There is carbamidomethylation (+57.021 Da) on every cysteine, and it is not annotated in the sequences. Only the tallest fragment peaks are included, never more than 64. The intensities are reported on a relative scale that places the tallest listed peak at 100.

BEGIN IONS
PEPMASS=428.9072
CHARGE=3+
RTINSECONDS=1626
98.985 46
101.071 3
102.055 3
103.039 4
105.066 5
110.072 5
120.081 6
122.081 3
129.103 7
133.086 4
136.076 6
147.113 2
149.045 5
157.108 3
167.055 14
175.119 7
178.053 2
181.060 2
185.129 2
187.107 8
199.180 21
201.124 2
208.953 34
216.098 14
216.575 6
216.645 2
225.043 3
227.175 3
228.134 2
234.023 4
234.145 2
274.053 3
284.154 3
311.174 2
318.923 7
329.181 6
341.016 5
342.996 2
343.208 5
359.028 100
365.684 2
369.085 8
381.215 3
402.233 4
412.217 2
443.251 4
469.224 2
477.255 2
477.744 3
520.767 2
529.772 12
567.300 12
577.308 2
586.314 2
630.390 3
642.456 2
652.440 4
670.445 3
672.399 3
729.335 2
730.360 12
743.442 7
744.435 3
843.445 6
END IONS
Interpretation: LLSQLYHSPAR
Assignment confidence: 0.99
Calculated mass: 1283.6986 Da; Bonds covered: 7 of 10; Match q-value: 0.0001; Measured neutral mass: 1283.700 Da; Cleavage: one end was not made by the enzyme; Residues whose order the peaks leave open: S3-Q4, H7-S8, P9-A10
Fragment ions: imm Q at 101.071, imm H at 110.072, imm Y at 136.076, y1-H2O at 157.108, y1 at 175.119, a2 at 199.180, b2 at 227.175, y5(2+) at 284.154, internal LSQ at 329.181, y3 at 343.208, y6(2+) at 365.684, y8-H2O(2+) at 477.255, y8-NH3(2+) at 477.744, y9-H2O(2+) at 520.767, y9(2+) at 529.772, y5 at 567.300, y10-H2O(2+) at 577.308, y10(2+) at 586.314, y6 at 730.360, y7 at 843.445

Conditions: The biological material was derived from Homo sapiens. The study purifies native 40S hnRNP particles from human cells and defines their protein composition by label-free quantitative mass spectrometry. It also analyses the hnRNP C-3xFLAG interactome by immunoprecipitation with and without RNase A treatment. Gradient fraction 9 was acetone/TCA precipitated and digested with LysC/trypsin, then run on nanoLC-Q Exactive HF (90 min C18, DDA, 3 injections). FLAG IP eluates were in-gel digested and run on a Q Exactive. Proteolysis was carried out with trypsin.